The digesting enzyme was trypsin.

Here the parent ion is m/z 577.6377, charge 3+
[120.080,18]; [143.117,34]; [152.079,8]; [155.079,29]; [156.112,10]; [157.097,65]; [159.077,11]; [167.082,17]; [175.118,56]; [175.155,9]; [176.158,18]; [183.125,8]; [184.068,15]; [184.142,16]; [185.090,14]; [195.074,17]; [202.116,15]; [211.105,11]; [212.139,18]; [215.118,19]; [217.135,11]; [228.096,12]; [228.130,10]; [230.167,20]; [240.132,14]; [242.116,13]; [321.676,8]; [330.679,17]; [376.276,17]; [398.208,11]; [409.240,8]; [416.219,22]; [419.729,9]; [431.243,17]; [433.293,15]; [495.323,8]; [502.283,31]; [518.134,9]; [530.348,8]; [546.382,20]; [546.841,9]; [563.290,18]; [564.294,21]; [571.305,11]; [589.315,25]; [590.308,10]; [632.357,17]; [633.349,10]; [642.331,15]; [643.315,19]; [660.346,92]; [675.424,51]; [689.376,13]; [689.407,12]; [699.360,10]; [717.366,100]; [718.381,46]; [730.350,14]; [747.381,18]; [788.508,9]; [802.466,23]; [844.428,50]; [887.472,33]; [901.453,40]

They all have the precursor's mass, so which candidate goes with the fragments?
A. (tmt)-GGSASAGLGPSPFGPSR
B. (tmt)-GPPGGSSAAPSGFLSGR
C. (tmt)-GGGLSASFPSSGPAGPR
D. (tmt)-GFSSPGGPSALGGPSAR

Answer: A
Matched b and y ions: 13 for A, 1 for B, 1 for C and 1 for D.

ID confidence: very high, 99%
Fragment ions: 120.080 imm(F), 155.079 int. GP, 157.097 int. PS-CO, 159.077 int. SA, 167.082 int. PS-H2O, 175.118 y1, 185.090 int. PS, 230.167 whole tag, 321.676 y6-H2O^2+, 330.679 y6^2+, 398.208 y4-H2O, 416.219 y4, 431.243 b3, 502.283 b4, 563.290 y5, 571.305 b5-H2O, 589.315 b5, 632.357 a6, 642.331 b6-H2O, 643.315 y6-NH3, 660.346 b6, 689.376 a7, 699.360 b7-H2O, 717.366 b7, 730.350 y7-NH3, 747.381 y7, 844.428 y8, 887.472 b9, 901.453 y9